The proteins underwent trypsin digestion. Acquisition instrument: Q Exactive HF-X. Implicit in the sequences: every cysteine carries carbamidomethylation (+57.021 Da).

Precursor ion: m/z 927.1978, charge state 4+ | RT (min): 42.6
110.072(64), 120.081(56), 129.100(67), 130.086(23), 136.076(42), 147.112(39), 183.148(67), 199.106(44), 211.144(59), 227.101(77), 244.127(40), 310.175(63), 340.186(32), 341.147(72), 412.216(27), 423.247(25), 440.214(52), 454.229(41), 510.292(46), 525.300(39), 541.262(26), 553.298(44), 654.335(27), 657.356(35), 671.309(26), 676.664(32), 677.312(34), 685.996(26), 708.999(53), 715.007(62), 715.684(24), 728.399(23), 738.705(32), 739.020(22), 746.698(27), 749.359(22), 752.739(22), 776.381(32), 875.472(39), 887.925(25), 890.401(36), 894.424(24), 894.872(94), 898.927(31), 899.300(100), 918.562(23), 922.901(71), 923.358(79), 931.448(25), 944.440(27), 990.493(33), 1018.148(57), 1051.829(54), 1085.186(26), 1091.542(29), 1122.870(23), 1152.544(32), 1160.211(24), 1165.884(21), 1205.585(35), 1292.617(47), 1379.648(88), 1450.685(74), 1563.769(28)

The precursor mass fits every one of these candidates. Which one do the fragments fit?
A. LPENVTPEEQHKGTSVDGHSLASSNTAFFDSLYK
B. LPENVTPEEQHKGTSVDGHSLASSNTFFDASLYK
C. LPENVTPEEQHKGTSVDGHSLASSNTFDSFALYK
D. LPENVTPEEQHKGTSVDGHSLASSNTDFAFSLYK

Candidate D, LPENVTPEEQHKGTSVDGHSLASSNTDFAFSLYK. Count the b and y ions that match: 25 for A, 25 for B, 25 for C and 27 for D.

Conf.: firm, 99%
Assignments:
imm. H	110.072
imm. F	120.081
y1-NH3	130.086
imm. Y	136.076
y1	147.112
a2	183.148
TP internal	199.106
b2	211.144
PE internal	227.101
y2	310.175
b3	340.186
PEN internal	341.147
NVTP internal	412.216
PENV internal	440.214
b4	454.229
y4	510.292
a5	525.300
PENVT internal	541.262
b5	553.298
y5	657.356
b19^3	685.996
b20^3	715.007
y6	728.399
PEEQHK internal	749.359
b22^3	776.381
y7	875.472
y33^4	898.927
b17^2	931.448
b27^3	944.440
y8	990.493
y28^3	1018.148
y29^3	1051.829
y9	1091.542
y31^3	1122.870
y22^2	1152.544
y32^3	1165.884
y10	1205.585
y11	1292.617
y12	1379.648
y13	1450.685
y14	1563.769